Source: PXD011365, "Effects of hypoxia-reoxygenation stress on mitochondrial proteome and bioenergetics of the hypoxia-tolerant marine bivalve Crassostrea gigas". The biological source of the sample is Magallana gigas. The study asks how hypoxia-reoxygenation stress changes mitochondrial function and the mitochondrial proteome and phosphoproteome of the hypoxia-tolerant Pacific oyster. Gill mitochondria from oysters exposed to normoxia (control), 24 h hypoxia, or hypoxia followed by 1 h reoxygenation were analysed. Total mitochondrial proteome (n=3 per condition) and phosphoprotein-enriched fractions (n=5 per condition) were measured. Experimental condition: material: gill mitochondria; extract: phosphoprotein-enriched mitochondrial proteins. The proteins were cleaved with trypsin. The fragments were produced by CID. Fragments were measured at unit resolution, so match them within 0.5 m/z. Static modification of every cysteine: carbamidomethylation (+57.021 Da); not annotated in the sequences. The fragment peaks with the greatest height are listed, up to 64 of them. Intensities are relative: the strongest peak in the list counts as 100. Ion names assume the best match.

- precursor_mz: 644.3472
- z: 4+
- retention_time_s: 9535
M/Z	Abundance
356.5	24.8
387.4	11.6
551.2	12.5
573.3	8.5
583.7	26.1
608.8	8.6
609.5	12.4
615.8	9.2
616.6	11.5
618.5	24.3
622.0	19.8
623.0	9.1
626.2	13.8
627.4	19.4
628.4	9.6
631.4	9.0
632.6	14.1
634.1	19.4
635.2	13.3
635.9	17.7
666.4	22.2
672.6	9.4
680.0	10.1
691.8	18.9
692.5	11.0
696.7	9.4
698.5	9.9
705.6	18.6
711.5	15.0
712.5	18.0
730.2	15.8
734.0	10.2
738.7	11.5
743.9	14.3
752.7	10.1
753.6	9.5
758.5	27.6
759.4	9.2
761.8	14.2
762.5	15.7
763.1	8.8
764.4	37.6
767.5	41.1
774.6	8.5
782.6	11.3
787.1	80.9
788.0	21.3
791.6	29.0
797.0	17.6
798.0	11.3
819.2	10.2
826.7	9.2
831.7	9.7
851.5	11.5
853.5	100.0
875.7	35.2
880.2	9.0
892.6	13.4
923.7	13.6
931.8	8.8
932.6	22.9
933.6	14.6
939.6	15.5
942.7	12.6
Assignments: y3 +LVR at 387.4, y6 +PNL at 711.5, y7 +D at 826.7, y12^2 at 705.6, y15^2 +NLI at 875.7, y20^3 at 764.4, b7 at 712.5, b9 +IN at 939.6, b11^2 +LI at 583.7, b15^2 at 831.7
What it could be:
  NAVLNEAINLIIHMDSDPNLLVR (confidence 0.99)
PTMs: none
Elemental formula: C112H188N32O35S
Explained intensity: 17%